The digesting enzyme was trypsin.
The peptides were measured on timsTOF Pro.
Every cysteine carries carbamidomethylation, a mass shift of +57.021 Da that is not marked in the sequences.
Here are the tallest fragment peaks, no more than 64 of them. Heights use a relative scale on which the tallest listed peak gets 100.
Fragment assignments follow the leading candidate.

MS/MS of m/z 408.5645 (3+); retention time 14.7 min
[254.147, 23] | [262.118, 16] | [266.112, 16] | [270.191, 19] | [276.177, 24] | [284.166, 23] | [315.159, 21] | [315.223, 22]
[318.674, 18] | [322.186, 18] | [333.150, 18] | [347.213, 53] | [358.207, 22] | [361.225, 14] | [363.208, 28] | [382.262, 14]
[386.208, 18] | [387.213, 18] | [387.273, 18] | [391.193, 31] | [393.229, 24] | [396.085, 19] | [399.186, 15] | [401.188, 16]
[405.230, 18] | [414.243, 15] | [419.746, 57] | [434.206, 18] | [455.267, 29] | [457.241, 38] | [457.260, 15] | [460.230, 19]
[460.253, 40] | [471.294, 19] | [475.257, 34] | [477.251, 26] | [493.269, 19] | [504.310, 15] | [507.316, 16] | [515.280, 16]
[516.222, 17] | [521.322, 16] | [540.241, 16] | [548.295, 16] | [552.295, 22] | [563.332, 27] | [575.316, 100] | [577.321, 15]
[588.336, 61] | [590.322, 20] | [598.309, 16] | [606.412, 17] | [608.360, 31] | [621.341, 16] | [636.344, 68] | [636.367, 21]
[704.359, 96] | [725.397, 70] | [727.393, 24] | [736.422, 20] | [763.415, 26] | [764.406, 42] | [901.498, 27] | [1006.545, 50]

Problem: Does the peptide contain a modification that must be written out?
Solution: No modifications to list.

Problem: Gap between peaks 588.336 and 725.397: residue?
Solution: Difference 137.061, in line with histidine (H) (residue mass 137.059).

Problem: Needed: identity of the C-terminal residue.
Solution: That is lysine (K).

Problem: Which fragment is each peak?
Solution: {"y5": 475.26, "y6": 588.34, "y7": 725.40, "y7^2": 363.21, "y8^2": 419.75, "y9^2": 455.27, "b4": 386.21, "b6": 636.34, "b6^2": 318.67, "b10": 1006.55, "y5-H2O": 457.24, "a6": 608.36, "int AALH": 393.23}

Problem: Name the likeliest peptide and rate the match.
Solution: {"DKAALHLEAGAK": "high"}